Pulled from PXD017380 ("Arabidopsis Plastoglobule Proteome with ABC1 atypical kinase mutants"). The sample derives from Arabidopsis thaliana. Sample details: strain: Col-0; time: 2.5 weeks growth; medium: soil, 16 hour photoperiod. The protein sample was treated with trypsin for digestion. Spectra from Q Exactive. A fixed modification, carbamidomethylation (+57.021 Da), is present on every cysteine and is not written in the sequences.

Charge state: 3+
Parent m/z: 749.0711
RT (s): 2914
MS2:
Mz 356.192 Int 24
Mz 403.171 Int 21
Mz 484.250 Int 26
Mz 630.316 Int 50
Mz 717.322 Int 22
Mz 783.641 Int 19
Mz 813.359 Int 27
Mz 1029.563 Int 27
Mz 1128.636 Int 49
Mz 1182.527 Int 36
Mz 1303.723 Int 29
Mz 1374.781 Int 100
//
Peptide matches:
  (ac)-AM(ox)AALNQLFVVLASKPEQEK, probability 90%
PTMs: acetylation on the N-terminus and oxidation on M2
Calculated mass: 2244.1824 Da
Precursor error: +4.0 ppm
Share of listed intensity explained: 57%
Cleavages seen: 5 of 19
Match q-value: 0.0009
Precursor neutral mass: 2244.191 Da
Interpreted peaks: 630.316: y5; 1029.563: y9; 1128.636: y10; 1374.781: y12; 403.171: b4